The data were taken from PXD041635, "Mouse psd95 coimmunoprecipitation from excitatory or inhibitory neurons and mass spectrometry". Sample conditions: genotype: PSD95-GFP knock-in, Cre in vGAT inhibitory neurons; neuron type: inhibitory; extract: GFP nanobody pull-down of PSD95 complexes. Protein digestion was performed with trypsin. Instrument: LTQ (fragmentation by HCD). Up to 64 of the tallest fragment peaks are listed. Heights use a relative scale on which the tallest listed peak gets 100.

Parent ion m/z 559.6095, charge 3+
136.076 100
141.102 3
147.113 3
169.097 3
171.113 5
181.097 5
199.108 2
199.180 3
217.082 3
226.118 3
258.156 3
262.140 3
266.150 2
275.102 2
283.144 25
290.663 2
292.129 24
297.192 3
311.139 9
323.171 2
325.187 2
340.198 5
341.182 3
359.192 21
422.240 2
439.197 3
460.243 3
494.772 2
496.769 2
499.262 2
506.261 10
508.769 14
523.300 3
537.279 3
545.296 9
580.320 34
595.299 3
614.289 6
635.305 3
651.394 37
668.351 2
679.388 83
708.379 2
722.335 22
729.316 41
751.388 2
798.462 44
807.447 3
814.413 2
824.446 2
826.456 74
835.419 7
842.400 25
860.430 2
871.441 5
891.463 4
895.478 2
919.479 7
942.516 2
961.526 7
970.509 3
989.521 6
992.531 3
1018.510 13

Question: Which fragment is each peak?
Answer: y1 (147.113); y2 (262.140); y3 (359.192); y4 (506.261); y5 (635.305); y6 (722.335); y7 (835.419); b4 (499.262); b5 (614.289); b6 (729.316); b7 (842.400); y3-H2O (341.182)

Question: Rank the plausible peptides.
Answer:
* DRINDDLISEFPDK, confident

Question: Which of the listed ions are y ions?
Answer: y1, y2, y3, y4, y5, y6 and y7.